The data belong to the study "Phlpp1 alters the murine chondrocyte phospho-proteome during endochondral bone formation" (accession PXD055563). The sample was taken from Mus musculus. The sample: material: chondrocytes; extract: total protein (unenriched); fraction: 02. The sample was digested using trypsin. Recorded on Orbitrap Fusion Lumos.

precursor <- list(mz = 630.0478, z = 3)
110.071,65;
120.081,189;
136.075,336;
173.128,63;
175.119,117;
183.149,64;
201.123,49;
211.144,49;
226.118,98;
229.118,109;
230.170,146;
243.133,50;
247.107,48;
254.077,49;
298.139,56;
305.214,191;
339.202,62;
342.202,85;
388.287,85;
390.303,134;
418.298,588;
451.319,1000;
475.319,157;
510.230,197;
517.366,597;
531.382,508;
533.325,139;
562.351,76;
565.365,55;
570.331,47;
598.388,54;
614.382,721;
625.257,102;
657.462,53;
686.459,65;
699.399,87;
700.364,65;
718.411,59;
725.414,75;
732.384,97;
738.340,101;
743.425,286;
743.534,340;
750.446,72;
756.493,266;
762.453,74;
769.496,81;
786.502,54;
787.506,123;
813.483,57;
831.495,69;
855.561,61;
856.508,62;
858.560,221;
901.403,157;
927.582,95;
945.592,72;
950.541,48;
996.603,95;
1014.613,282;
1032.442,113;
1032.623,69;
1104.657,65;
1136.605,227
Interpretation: [TMTpro]-IVLLDSSLEYK[TMTpro]
Probability correct: 0.99
Other possibilities: none
Mods: a TMTpro tag on the N-terminus and a TMTpro tag on K11
Precursor error: +0.1 ppm
Precursor neutral mass: 1887.122 Da
Peaks accounted for:
451.319: y1
614.382: y2
517.366: b2
418.298: b1
743.534: b4
136.075: imm(Y)
743.425: y3
1014.613: b7-H2O
858.560: b5
305.214: cleaved tag
390.303: a1
229.118: internal-LD
927.582: b6-H2O
342.202: internal-LLD
725.414: y3-H2O
945.592: b6
1032.623: b7
173.128: internal-SL-CO
856.508: y4
243.133: internal-LE
201.123: internal-SL